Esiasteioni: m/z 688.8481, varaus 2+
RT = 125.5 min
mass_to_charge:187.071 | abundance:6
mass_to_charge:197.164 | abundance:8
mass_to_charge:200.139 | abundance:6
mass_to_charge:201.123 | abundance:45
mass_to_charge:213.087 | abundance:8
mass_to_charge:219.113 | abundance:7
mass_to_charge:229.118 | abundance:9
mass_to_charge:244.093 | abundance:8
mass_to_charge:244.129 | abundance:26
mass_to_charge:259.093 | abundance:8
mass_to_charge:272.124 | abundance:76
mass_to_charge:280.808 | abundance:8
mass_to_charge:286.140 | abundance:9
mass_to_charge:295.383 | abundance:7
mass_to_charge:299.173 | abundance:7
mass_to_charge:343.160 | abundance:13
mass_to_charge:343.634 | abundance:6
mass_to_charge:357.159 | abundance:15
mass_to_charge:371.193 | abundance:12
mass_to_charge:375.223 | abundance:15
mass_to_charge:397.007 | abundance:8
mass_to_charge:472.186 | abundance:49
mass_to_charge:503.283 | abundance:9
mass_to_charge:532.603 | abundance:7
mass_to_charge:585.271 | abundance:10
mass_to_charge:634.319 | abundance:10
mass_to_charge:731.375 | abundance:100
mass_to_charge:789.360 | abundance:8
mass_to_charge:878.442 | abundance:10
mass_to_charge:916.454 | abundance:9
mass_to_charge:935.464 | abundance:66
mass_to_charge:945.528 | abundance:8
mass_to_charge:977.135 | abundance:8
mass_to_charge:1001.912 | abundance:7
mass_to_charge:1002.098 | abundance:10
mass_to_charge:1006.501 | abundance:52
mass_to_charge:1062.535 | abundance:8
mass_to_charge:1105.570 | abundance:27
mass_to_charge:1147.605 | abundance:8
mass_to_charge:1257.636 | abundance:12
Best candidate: DGVVAGFPMQDIK (99%)
PTMs: none
Chemical formula: C61H97N15O19S
Mass error: +0.8 ppm
Explained intensity: 74%
Protein match: Elongation factor G (fusA-1, Q8KAG9)
Taxon: Chlorobaculum tepidum
Observed mass: 1375.682 Da
Marked peaks: 201.123 internal-DI-28; 229.118 internal-DI; 244.093 internal-QD; 244.129 a3; 272.124 b3; 357.159 internal-PMQ; 371.193 b4; 375.223 y3; 472.186 internal-PMQD; 503.283 y4; 585.271 internal-PMQDI; 634.319 y5; 731.375 y6; 878.442 y7; 935.464 y8; 1006.501 y9; 1105.570 y10

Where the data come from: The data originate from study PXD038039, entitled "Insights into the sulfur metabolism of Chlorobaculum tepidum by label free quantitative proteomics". This sample is of Chlorobaculum tepidum TLS origin. Sample conditions: material: whole cell lysate; time: 40 hours post incubation. Proteolysis: trypsin. Fragmentation method: HCD.